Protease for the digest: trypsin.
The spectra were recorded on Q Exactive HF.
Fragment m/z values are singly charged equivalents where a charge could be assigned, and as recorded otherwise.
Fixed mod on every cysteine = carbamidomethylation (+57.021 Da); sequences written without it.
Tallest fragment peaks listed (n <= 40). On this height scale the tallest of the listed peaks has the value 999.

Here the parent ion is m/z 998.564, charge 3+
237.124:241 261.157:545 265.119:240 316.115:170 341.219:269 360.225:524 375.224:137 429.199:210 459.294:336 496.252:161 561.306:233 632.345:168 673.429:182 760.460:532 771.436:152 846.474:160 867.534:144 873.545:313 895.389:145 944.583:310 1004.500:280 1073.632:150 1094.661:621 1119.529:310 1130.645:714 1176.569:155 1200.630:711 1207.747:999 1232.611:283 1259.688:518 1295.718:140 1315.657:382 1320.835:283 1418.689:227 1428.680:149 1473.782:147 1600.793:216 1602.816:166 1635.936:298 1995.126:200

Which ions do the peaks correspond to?
261.157 [y2 +NK], 360.225 [y3 +V], 459.294 [y4 +V], 673.429 [y6 +TL], 760.460 [y7 +S], 873.545 [y8 +L], 944.583 [y9 +A], 1073.632 [y10 +E], 1130.645 [y11 +G], 1259.688 [y12 +E], 1473.782 [y14 +DV], 1602.816 [y15 +E], 341.219 [b3 +VIQ], 771.436 [b8], 1094.661 [b11 +PLL], 1207.747 [b12 +I], 1320.835 [b13 +I], 1635.936 [b16 +AED], 1995.126 [y19-H2O], 316.115 [internal AED], 429.199 [internal IAED]

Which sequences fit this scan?
VIQAGSSKPLLIIAEDVEGEALSTLVVNK, 99%